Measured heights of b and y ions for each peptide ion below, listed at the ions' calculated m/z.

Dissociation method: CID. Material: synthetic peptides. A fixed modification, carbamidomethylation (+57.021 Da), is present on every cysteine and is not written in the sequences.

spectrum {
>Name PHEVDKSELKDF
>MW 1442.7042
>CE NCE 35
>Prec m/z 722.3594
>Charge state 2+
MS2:
235.119 [26] "b2"
281.113 [1] "y2"
364.162 [9] "b3"
397.196 [3] "b7++"
409.208 [7] "y3"
433.735 [4] "y7++"
463.230 [9] "b4"
491.248 [4] "y8++"
518.259 [2] "b9++"
522.292 [19] "y4"
540.782 [2] "y9++"
578.257 [19] "b5"
582.306 [33] "b10++"
605.304 [9] "y10++"
639.820 [100] "b11++"
651.335 [9] "y5"
673.833 [44] "y11++"
706.352 [18] "b6"
738.367 [3] "y6"
866.462 [25] "y7"
922.427 [15] "b8"
981.489 [8] "y8"
1035.510 [26] "b9"
1080.557 [11] "y9"
1163.605 [3] "b10"
1209.600 [25] "y10"
1346.659 [2] "y11"
}

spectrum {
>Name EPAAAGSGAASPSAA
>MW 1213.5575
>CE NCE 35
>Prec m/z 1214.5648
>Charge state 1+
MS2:
345.177 [2] "y4"
432.209 [4] "y5"
440.214 [1] "b5"
497.235 [4] "b6"
574.283 [2] "y7"
631.305 [15] "y8"
712.326 [18] "b9"
718.337 [1] "y9"
775.358 [26] "y10"
783.363 [48] "b10"
846.395 [11] "y11"
870.395 [100] "b11"
917.432 [11] "y12"
988.469 [2] "y13"
1054.480 [10] "b13"
1085.522 [8] "y14"
1125.517 [79] "b14"
}

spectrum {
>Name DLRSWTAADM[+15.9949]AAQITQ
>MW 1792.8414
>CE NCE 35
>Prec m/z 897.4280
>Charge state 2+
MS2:
361.208 [5] "y3"
385.219 [8] "b3"
472.251 [5] "b4"
489.267 [9] "y4"
560.304 [3] "y5"
582.261 [1] "b10++"
617.780 [3] "b11++"
631.341 [3] "y6"
653.298 [6] "b12++"
658.331 [13] "b5"
717.328 [31] "b13++"
759.378 [33] "b6"
773.870 [91] "b14++"
778.376 [6] "y7"
783.372 [6] "y14++"
824.393 [100] "b15++"
830.416 [24] "b7"
839.914 [4] "y15++"
901.453 [5] "b8"
964.440 [7] "y9"
1016.480 [9] "b9"
1035.478 [7] "y10"
1136.525 [7] "y11"
1163.515 [11] "b10"
1234.552 [12] "b11"
1305.589 [23] "b12"
1322.604 [2] "y12"
1409.637 [3] "y13"
1433.648 [20] "b13"
1546.732 [15] "b14"
1647.780 [2] "b15"
}

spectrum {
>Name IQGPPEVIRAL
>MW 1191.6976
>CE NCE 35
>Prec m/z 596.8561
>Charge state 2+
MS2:
242.150 [32] "b2"
299.171 [5] "b3"
359.240 [22] "y3"
396.224 [2] "b4"
399.248 [3] "y7++"
447.774 [32] "y8++"
472.324 [12] "y4"
476.285 [24] "y9++"
493.277 [2] "b5"
495.790 [10] "b9++"
531.309 [58] "b10++"
540.314 [10] "y10++"
571.393 [8] "y5"
622.320 [3] "b6"
700.435 [3] "y6"
721.388 [5] "b7"
797.488 [9] "y7"
834.472 [13] "b8"
894.541 [9] "y8"
951.562 [100] "y9"
1061.610 [3] "b10"
}

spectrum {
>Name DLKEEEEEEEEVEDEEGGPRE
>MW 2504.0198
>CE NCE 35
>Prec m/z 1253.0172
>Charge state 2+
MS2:
458.236 [3] "y4"
486.256 [3] "b4"
515.257 [17] "y5"
615.298 [3] "b5"
644.300 [12] "y6"
744.341 [5] "b6"
752.308 [5] "y13++"
773.342 [35] "y7"
873.384 [4] "b7"
888.369 [27] "y8"
1002.426 [7] "b8"
1017.412 [40] "y9"
1116.480 [30] "y10"
1131.469 [9] "b9"
1138.962 [14] "y19++"
1179.491 [11] "b20++"
1195.504 [100] "y20++"
1260.511 [5] "b10"
1374.566 [25] "y12"
1389.554 [11] "b11"
1488.622 [15] "b12"
1503.608 [21] "y13"
1617.665 [11] "b13"
1632.651 [18] "y14"
1732.692 [16] "b14"
1761.693 [13] "y15"
1861.734 [4] "b15"
1890.736 [10] "y16"
1990.777 [7] "b16"
}

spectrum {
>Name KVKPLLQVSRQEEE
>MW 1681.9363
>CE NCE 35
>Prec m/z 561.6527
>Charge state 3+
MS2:
227.163 [1] "b4++"
228.171 [3] "b2"
277.103 [3] "y2"
340.247 [5] "b6++"
356.266 [5] "b3"
389.172 [3] "y6++"
404.276 [9] "b7++"
406.146 [1] "y3"
438.707 [6] "y7++"
453.318 [5] "b4"
453.810 [13] "b8++"
497.326 [22] "b9++"
502.736 [5] "y8++"
534.204 [9] "y4"
566.402 [3] "b5"
575.377 [8] "b10++"
615.820 [3] "y10++"
639.406 [6] "b11++"
664.346 [7] "y11++"
679.487 [18] "b6"
690.305 [22] "y5"
703.928 [43] "b12++"
728.394 [18] "y12++"
768.449 [100] "b13++"
777.337 [60] "y6"
777.928 [36] "y13++"
807.545 [5] "b7"
876.406 [27] "y7"
906.614 [2] "b8"
1004.464 [4] "y8"
}

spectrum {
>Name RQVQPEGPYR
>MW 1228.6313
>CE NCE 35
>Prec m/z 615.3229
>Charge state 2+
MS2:
175.119 [2] "y1"
384.235 [5] "b3"
398.209 [2] "b7++"
435.235 [2] "y3"
446.735 [2] "b8++"
492.257 [100] "y4"
512.294 [28] "b4"
528.267 [3] "b9++"
537.272 [3] "y9++"
718.352 [12] "y6"
738.389 [83] "b6"
795.411 [13] "b7"
846.410 [3] "y7"
945.479 [10] "y8"
1055.527 [10] "b9"
1073.537 [9] "y9"
}

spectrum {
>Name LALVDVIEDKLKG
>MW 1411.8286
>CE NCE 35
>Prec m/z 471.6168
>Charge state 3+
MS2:
185.128 [12] "b2"
298.213 [3] "b3"
397.281 [2] "b4"
401.737 [1] "y7++"
445.313 [1] "y4"
451.271 [4] "y8++"
508.785 [15] "y9++"
558.319 [23] "y10++"
614.861 [100] "y11++"
650.380 [38] "y12++"
689.383 [2] "y6"
}

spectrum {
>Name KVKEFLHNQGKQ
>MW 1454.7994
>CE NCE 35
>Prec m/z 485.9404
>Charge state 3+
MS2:
147.076 [12] "y1"
228.171 [2] "b2"
275.171 [2] "y2"
332.193 [4] "y3"
356.266 [6] "b3"
373.234 [2] "b6++"
412.722 [4] "y7++"
441.763 [13] "b7++"
460.251 [14] "y4"
498.785 [4] "b8++"
550.778 [8] "y9++"
562.814 [12] "b9++"
574.294 [11] "y5"
591.325 [12] "b10++"
614.825 [28] "y10++"
632.377 [3] "b5"
655.372 [100] "b11++"
664.359 [53] "y11++"
711.353 [4] "y6"
745.461 [2] "b6"
824.437 [1] "y7"
882.520 [2] "b7"
}